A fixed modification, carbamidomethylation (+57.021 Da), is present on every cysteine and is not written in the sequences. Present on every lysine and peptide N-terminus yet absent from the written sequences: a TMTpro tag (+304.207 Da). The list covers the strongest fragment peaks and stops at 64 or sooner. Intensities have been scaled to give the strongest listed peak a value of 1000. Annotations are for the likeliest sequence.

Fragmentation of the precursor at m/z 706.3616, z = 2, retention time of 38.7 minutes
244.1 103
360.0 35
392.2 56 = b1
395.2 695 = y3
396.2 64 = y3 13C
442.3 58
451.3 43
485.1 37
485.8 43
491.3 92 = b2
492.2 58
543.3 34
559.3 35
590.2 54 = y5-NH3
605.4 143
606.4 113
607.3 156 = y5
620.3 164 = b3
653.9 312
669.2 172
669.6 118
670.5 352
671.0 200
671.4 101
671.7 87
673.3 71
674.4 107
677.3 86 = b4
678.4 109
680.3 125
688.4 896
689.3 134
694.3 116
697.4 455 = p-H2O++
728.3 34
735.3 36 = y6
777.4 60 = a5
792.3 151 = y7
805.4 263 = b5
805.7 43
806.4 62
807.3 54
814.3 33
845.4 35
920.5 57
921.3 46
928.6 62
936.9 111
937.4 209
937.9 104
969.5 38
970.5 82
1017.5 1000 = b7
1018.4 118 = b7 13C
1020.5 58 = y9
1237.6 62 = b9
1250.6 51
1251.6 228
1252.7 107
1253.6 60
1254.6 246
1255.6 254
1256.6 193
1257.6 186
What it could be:
  SVEGQPDGYR (prob. 99%)
Mods: only the fixed ones
Matched intensity: 38%
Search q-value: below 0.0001
Neutral mass: 1410.709 Da

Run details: Material from Streptomyces formicae was analysed. Sample conditions: material: whole-cell biomass; medium: SFM agar; time: 5 days growth. Proteolytic enzyme: trypsin. Recorded with CID fragmentation (instrument: Orbitrap Eclipse). Expect fragment mass errors of up to 0.5 m/z.